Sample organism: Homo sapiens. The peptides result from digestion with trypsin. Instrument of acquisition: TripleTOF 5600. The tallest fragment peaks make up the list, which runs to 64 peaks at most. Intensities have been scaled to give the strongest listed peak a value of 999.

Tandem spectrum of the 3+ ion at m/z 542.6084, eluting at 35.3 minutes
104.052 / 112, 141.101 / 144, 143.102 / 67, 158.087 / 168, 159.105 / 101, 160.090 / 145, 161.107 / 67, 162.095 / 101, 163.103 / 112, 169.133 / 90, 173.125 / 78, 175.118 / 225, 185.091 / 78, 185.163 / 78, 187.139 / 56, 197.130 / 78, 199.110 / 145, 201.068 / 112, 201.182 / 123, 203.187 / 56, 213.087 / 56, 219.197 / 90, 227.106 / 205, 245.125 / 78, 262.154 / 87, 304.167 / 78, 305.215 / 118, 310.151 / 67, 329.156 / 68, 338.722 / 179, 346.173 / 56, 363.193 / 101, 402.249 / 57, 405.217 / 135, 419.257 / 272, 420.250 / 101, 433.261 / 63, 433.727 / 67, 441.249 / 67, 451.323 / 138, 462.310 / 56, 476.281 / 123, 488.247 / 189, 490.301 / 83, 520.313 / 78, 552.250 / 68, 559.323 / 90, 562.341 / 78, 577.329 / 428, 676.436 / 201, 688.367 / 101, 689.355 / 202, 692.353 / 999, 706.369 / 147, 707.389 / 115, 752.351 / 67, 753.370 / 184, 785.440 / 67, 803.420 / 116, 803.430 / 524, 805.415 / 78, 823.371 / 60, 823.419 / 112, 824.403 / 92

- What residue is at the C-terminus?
  Arginine, R.

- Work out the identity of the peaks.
  y(1) +R	175.118
y(2) +S	262.154
y(3) +T	363.193
y(4) +I	476.281
y(6) +ET	706.369
y(7) +P	803.430
b(1) +[iTRAQ8plex]-N	419.257
b(2) +A	490.301
b(3) +S	577.329
b(4) +D	692.353
y(2)-NH3	245.125
y(3)-NH3	346.173
y(6)-H2O	688.367
y(6)-NH3	689.355
b(3)-H2O	559.323
Imm-M	104.052
whole tag	305.215

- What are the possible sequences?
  {"[iTRAQ8plex]-NASDMPETITSR": "99%"}